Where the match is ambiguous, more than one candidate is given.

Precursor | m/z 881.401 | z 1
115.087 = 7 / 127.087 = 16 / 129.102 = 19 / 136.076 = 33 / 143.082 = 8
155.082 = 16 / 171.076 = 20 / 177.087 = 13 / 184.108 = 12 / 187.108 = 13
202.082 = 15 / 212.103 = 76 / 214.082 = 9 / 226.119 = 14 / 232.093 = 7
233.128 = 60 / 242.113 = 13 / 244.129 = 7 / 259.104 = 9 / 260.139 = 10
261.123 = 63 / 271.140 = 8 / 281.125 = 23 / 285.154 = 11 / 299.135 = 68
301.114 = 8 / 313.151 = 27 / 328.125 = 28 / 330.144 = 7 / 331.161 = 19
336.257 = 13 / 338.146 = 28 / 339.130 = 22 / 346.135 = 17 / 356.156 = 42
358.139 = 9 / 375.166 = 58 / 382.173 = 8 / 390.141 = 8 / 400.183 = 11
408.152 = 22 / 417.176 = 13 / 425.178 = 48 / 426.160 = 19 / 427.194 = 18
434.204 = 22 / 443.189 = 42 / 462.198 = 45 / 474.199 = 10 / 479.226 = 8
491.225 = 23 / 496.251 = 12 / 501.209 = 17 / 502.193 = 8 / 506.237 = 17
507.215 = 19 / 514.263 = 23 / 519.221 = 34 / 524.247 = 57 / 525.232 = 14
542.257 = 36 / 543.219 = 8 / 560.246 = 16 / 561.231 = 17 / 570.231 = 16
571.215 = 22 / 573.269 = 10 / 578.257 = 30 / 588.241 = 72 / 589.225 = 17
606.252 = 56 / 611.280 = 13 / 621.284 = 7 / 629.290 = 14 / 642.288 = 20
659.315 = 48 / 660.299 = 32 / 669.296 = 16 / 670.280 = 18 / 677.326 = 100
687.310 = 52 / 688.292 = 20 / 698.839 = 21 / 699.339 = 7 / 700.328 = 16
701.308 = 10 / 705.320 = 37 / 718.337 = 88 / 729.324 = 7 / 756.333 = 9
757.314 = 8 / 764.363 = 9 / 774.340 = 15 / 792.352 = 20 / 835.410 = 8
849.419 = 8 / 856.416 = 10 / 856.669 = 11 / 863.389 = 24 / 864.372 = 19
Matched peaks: 136.076 imm. Y, 177.087 y2, 214.082 internal SGS-H2O, 226.119 internal GSV-H2O, 232.093 internal SGS, 233.128 a2, 244.129 internal GSV, 259.104 internal NSG, 261.123 b2, 281.125 internal PNS-H2O, 299.135 internal PNS, 331.161 internal SGSV, 346.135 internal NSGS, 356.156 internal PNSG, 375.166 b3, 434.204 a4, 443.189 internal PNSGS, 462.198 b4, 491.225 a5, 501.209 b5-H2O, 502.193 b5-NH3, 519.221 b5, 542.257 internal PNSGSV, 578.257 a6, 588.241 b6-H2O, 589.225 b6-NH3, 606.252 b6, 621.284 y7, 677.326 a7, 687.310 b7-H2O, 688.292 b7-NH3, 700.328 y8-H2O, 701.308 y8-NH3, 705.320 b7, 718.337 y8, 774.340 b8-H2O, 792.352 b8, 863.389 parent-H2O, 864.372 parent-NH3
Candidate peptides:
* YPNSGSVSA - secure
Elemental formula: C37H56N10O15
Explained intensity: 54%
Source protein: Filamin-B (FLNB, O75369)
Protein positions: 1818-1826
Measured neutral mass: 880.394 Da
Residues whose order the peaks leave open: none

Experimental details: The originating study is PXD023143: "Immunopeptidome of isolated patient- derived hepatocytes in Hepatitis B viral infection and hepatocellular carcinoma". Organism(s): Homo sapiens. Recorded for this sample: extract: HLA-I bound peptides (immunoprecipitation). The workflow contained no protease digestion step. Spectra from Orbitrap Fusion Lumos, fragmentation method HCD.